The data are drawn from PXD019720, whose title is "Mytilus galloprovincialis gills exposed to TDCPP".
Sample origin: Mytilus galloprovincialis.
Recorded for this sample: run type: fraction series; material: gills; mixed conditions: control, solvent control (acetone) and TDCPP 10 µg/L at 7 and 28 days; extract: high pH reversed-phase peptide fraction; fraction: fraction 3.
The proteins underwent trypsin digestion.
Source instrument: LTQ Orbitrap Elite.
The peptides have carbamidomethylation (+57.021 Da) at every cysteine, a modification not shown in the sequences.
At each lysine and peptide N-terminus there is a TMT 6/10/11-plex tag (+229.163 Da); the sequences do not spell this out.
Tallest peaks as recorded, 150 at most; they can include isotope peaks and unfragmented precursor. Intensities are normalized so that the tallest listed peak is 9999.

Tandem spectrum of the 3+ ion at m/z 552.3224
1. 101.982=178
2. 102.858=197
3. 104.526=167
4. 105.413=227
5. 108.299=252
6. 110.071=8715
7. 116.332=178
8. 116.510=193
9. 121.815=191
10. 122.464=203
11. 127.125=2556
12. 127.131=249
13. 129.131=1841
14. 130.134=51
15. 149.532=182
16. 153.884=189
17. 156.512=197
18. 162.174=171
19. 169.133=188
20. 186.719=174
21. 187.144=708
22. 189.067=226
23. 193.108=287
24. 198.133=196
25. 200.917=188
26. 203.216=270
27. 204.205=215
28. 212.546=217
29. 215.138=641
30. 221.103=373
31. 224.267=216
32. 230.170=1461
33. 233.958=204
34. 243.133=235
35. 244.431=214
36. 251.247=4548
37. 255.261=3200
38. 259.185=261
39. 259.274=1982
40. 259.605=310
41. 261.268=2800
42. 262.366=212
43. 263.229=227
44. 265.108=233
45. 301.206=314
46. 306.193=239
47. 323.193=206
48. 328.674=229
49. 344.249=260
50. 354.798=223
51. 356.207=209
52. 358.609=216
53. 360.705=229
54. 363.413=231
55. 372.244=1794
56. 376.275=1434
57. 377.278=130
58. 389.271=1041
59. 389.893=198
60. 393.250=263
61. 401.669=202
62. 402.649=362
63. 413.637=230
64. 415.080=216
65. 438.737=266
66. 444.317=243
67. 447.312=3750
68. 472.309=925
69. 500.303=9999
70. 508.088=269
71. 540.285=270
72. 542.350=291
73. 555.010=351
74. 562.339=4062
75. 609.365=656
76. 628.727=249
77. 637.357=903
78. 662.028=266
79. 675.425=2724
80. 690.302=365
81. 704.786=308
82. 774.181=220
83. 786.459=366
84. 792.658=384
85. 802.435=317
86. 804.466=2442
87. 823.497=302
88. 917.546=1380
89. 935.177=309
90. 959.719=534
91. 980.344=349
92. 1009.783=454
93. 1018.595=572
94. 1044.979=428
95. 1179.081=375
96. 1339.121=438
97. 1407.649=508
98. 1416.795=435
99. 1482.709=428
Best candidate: AAQHTLEIDAK (confident)
Molecular formula: C67[13C]8H125N17[15N]2O22; Precursor error: -0.1 ppm; Share of listed intensity explained: 60%; Bonds covered: 10 of 10; Protein: Tektin (MGAL_10B037938, A0A8B6HQ37)
Peak identities: 110.071 = imm(H), 127.125 = tag reporter, 127.131 = tag reporter, 129.131 = tag reporter, 130.134 = tag reporter, 187.144 = int(TL-28), 215.138 = int(TL), 230.170 = intact tag, 243.133 = int(LE), 301.206 = b1, 344.249 = a2, 360.705 = b5-18^2, 372.244 = b2, 376.275 = y1, 377.278 = y1 M+1, 447.312 = y2, 472.309 = a3, 500.303 = b3, 562.339 = y3, 609.365 = a4, 637.357 = b4, 675.425 = y4, 786.459 = y5-18, 804.466 = y5, 917.546 = y6, 1018.595 = y7